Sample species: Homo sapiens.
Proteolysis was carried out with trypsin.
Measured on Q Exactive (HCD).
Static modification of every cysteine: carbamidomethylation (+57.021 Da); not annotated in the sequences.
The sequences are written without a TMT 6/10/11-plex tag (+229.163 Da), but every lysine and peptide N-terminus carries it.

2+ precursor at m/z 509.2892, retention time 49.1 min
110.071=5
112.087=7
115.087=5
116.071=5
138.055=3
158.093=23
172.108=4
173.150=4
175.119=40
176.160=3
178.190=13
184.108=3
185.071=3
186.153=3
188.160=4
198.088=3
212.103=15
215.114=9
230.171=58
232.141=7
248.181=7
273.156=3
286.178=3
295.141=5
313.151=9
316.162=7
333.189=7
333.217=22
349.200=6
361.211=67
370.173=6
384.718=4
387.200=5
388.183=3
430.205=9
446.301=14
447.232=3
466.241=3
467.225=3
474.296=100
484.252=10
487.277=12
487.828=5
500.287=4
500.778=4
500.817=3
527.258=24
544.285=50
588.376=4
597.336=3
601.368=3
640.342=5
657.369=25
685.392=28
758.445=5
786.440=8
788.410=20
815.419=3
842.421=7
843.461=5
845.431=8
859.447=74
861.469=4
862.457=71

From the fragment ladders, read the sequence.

The neutral mass calculated from the precursor m/z 509.2892 and charge 2+ is 1016.564 Da.

With water plus a proton (19.018) as the starting point, the y ladder from the C-terminus reads:
y1 175.119: +156.101 = R
y2 232.141: +57.022 = G
y3 333.189: +101.048 = T
y4 447.232: +114.043 = N
y5 544.285: +97.053 = P
y6 657.369: +113.084 = L/I
Whole peptide (MH+) minus the last y ion: 360.20 = M with the terminal +229.16

b ions: N-terminus first, starting mass one proton (1.007):
b1 361.211: +360.204 = M with the terminal +229.16
b2 474.296: +113.085 = L/I
b4 685.392: +211.096 = possibly N + P (order not shown)
b5 786.440: +101.048 = T
b6 843.461: +57.021 = G
The whole peptide (MH+ - H2O) lies 156.10 above the last b ion, matching R

This spectrum was matched to MLPNTGR, which has a computed mass of 1016.564 Da. Note that the steps do not separate L from I.

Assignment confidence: 0.99
What each peak is:
| m/z | ion |
|---|---|
| 175.12 | y1 |
| 232.14 | y2 |
| 333.19 | y3 |
| 447.23 | y4 |
| 544.29 | y5 |
| 657.37 | y6 |
| 361.21 | b1 |
| 474.30 | b2 |
| 685.39 | b4 |
| 786.44 | b5 |
| 843.46 | b6 |
| 158.09 | y1-NH3 |
| 215.11 | y2-NH3 |
| 316.16 | y3-NH3 |
| 430.21 | y4-NH3 |
| 527.26 | y5-NH3 |
| 640.34 | y6-NH3 |
| 333.22 | a1 |
| 446.30 | a2 |
| 758.45 | a5 |
| 500.29 | prec-H2O 2+ |
| 500.78 | prec-NH3 2+ |
| 184.11 | internal PN-CO |
| 212.10 | internal PN |
| 295.14 | internal PNT-H2O |
| 313.15 | internal PNT |
| 370.17 | internal PNTG |
| 112.09 | imm R-NH3 |
| 230.17 | cleaved tag |